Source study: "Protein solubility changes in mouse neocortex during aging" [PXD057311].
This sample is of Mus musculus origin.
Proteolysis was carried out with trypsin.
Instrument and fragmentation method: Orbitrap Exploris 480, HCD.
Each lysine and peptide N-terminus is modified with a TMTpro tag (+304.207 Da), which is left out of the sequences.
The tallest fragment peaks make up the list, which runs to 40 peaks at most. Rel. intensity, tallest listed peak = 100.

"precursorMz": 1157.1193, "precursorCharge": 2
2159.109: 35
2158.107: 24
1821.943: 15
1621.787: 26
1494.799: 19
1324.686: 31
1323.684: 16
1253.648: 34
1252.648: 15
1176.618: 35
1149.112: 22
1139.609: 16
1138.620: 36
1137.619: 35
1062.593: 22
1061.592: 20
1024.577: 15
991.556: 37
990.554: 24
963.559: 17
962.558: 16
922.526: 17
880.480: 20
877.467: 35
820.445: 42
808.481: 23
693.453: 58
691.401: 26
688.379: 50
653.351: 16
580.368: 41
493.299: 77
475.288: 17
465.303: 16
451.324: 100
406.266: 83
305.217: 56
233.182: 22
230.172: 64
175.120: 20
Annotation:
305.217 whole tag
406.266 b1
451.324 y1
465.303 a2
475.288 b2-H2O
493.299 b2
580.368 y2
691.401 b4
693.453 y3
808.481 y4
820.445 b5
877.467 b6
922.526 y5
962.558 a7
963.559 a7 iso1
990.554 b7
1061.592 b8
1062.593 b8 iso1
1137.619 y7
1138.620 y7 iso1
1176.618 b9
1252.648 y8
1323.684 y9
Rank 1: TSPTEGLADNTNDLEK, almost certain
Chemical formula: C85[13C]14H163N21[15N]4O37; Cleavages seen: 13 of 15; Source protein: Calcium-transporting ATPase (Atp2b3, Q0VF55); Position in protein: 65-80; Species: Mus musculus